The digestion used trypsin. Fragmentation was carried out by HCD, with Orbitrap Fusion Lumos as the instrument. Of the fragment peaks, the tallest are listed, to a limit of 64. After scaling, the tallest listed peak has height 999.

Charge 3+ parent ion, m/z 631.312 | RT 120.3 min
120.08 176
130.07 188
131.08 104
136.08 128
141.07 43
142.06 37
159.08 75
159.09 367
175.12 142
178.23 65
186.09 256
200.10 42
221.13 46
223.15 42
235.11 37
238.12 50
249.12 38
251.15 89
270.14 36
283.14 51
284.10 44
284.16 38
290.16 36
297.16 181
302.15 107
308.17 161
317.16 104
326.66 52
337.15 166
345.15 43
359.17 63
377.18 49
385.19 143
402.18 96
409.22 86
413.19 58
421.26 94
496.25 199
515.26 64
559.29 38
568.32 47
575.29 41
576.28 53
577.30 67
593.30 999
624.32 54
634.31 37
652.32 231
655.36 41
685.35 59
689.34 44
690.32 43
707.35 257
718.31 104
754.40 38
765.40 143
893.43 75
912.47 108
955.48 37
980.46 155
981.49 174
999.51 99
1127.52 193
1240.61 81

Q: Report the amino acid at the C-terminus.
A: Arginine, symbol R.

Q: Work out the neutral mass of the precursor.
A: Result 1890.914 Da; calc: (m/z − 1.00728) × 3.

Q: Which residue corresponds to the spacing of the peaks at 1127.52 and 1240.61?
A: The spacing comes out at 113.09. That corresponds to leucine or isoleucine (L/I), residue mass 113.08.

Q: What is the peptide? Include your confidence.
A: (+57.02)-TWGLHLFSWNPSYAR
Probability: 90%

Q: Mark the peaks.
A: 175.12: y1 | 409.22: y3 | 496.25: y4 | 593.30: y5 | 297.16: y5 2+ | 707.35: y6 | 893.43: y7 | 980.46: y8 | 1127.52: y9 | 1240.61: y10 | 689.34: y11 2+ | 159.08: b1 | 345.15: b2 | 402.18: b3 | 515.26: b4 | 652.32: b5 | 326.66: b5 2+ | 765.40: b6 | 912.47: b7 | 999.51: b8 | 575.29: y5-H2O | 576.28: y5-NH3 | 690.32: y6-NH3 | 634.31: b5-H2O | 981.49: b8-H2O | 131.08: a1 | 317.16: a2 | 624.32: a5 | 223.15: internal LH-CO | 235.11: internal FS | 251.15: internal LH | 308.17: internal GLH | 421.26: internal GLHL | 120.08: imm F | 136.08: imm Y | 159.09: imm W

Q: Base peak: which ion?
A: m/z 593.30, ion y5, the last 5 residues (PSYAR), charge 1+.

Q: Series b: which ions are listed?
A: b1, b2, b3, b4, b5, b6, b7 and b8.

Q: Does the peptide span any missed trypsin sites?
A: The peptide contains none.

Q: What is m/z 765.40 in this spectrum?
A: The ion observed at m/z 765.40 is b6. It represents the first 6 residues (TWGLHL), charge 1+.